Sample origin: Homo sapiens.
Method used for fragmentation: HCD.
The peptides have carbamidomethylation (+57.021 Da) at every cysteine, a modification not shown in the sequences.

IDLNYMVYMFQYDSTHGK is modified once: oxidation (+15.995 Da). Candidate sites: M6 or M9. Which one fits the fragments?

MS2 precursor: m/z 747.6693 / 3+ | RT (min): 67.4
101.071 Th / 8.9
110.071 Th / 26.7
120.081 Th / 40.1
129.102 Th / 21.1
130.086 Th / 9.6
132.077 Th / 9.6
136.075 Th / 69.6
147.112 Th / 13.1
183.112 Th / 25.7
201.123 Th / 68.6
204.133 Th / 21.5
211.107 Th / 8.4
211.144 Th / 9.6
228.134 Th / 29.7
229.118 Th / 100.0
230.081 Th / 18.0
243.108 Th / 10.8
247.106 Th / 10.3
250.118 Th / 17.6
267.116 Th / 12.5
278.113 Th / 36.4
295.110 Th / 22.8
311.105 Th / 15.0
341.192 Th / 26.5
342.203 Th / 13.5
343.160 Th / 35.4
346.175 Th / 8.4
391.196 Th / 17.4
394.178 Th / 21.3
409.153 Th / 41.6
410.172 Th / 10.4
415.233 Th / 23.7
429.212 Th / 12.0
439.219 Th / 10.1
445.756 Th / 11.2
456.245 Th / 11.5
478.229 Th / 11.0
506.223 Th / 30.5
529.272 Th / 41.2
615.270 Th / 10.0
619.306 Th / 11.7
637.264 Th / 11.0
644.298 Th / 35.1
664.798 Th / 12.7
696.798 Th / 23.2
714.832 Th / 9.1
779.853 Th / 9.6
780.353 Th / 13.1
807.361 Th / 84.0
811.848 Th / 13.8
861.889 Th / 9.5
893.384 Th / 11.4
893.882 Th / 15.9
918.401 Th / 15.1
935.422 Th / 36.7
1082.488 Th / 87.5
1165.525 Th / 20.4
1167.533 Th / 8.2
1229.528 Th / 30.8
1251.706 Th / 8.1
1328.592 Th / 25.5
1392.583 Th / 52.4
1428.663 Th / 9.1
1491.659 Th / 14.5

The modification lies on M9, hence IDLNYMVYM(+15.99)FQYDSTHGK. The ion evidence from y11^2 at 696.798, y10 at 1229.528 and y11 at 1392.583 matches a modified M9 and not a modification on M6.

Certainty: 0.99
Assignments: 229.118 -> b2, 1082.488 -> y9, 807.361 -> y7, 136.075 -> immonium Y, 201.123 -> a2, 1392.583 -> y11, 409.153 -> int(NYM), 529.272 -> y5, 120.081 -> immonium F, 935.422 -> y8, 278.113 -> int(NY), 343.160 -> int(DLN), 644.298 -> y6, 1229.528 -> y10, 506.223 -> int(DLNY), 228.134 -> int(LN), 110.071 -> immonium H, 341.192 -> y3, 1328.592 -> y11-64, 696.798 -> y11^2, 295.110 -> int(YM), 204.133 -> y2, 394.178 -> int(YMV), 129.102 -> y1-18, 1165.525 -> y10-64, 250.118 -> int(NY-28), 391.196 -> int(LNY), 893.882 -> y14^2 isotope, 918.401 -> y8-17, 311.105 -> int(YM(+15.99)), 1491.659 -> y12, 811.848 -> y13^2, 342.203 -> b3, 147.112 -> y1, 780.353 -> y13-64^2 isotope, 664.798 -> y11-64^2, 267.116 -> int(YM-28), 619.306 -> b5, 456.245 -> b4, 893.384 -> y14^2, 410.172 -> int(VYM(+15.99)), 439.219 -> b4-17, 615.270 -> y10^2, 130.086 -> y1-17, 779.853 -> y13-64^2, 101.071 -> immonium Q, 211.107 -> b2-18